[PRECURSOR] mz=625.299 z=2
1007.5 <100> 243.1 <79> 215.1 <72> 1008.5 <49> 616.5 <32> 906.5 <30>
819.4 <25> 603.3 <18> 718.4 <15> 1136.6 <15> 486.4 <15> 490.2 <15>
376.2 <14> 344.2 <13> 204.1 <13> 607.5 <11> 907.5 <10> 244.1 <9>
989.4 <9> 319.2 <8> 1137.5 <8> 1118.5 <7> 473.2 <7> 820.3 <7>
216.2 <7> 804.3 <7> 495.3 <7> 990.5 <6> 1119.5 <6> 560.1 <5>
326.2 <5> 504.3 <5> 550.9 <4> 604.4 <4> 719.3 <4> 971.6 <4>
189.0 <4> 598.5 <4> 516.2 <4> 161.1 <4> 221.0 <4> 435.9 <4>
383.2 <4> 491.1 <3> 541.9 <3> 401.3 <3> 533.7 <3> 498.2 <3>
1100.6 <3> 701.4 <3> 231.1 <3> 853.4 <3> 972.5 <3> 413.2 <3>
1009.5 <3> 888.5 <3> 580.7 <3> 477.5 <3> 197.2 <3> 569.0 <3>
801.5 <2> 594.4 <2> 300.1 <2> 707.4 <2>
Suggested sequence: IETSTDLNGN(deam)GK
Confidence: 0.98
Competing matches: none
Elemental formula: C50H84N14O23; Calculated mass: 1248.5834 Da; Intensity explained: 79%; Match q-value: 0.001; Source protein: Kelch repeat-containing protein (Ccel_1097, B8HZV6); Position in protein: 605-616; Protein's organism: Ruminiclostridium cellulolyticum; Order taken from the database: G11-K12
Peak identities:
  204.1 y2
  215.1 a2
  243.1 b2
  319.2 y3
  326.2 b3-H2O
  344.2 b3
  376.2 y4
  413.2 b4-H2O
  473.2 y5-NH3
  490.2 y5
  491.1 y5 13C
  603.3 y6
  604.4 y6 13C
  616.5 precursor-H2O++
  701.4 y7-NH3
  718.4 y7
  719.3 y7 13C
  801.5 y8-H2O
  819.4 y8
  820.3 y8 13C
  888.5 y9-H2O
  906.5 y9
  907.5 y9 13C
  989.4 y10-H2O
  1007.5 y10
  1008.5 y10 13C
  1118.5 y11-H2O
  1136.6 y11
  1137.5 y11 13C

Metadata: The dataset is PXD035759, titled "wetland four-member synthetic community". enzyme=trypsin. The instrument in this experiment was LTQ Orbitrap Elite; ions were fragmented by HCD. The fragment scans are low resolution (about ±0.5 m/z).